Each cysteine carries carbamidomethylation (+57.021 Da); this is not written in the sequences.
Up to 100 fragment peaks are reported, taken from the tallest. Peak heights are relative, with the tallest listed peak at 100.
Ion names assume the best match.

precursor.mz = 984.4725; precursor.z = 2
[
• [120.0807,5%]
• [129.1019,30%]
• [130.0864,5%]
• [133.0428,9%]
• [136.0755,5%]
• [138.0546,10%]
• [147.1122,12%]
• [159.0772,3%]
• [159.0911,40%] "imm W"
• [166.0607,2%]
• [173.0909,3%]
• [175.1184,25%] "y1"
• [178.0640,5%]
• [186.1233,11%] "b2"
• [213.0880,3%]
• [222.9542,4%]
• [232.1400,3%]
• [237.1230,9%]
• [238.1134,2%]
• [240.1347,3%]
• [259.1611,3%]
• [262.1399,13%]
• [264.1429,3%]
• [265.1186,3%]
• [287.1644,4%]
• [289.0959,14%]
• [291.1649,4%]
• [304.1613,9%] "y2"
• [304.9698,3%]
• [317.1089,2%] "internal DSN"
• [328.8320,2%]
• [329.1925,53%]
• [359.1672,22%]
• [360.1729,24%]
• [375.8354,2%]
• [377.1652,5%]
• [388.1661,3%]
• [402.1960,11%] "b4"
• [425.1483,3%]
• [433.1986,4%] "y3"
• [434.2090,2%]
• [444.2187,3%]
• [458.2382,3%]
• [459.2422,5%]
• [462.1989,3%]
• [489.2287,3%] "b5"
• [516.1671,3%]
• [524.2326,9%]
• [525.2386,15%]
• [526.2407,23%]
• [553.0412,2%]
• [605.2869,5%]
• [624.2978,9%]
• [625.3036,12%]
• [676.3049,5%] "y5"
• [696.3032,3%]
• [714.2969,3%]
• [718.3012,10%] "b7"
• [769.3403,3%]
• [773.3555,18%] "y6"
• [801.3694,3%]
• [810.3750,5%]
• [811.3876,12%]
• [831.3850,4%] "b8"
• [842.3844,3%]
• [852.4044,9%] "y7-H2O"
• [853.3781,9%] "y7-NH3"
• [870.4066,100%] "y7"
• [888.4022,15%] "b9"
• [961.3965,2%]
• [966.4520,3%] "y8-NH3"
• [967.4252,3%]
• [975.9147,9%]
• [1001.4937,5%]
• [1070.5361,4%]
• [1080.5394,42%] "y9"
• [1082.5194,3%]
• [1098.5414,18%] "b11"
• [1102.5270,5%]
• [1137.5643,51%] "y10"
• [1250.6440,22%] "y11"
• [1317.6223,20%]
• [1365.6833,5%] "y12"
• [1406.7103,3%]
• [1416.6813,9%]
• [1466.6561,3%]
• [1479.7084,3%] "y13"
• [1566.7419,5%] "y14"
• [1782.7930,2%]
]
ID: GKTDSNDLGPLPPGWEER
Est. probability: 98%
Chemical formula: C85H130N24O30
Error: -4.1 ppm
Explained intensity: 48%
Bond coverage: 13 of 17
Protein's organism: Mus musculus
Observed mass: 1966.930 Da
Residues the ladder does not order: G1-K2, T3-D4, P10-L11, G14-W15

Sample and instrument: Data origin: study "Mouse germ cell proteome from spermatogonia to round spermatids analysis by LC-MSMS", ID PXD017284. Species: Mus musculus. Sample details: material: male germ cells; fraction: fraction 1. Proteins were digested with trypsin. Instrument: Q Exactive HF, HCD.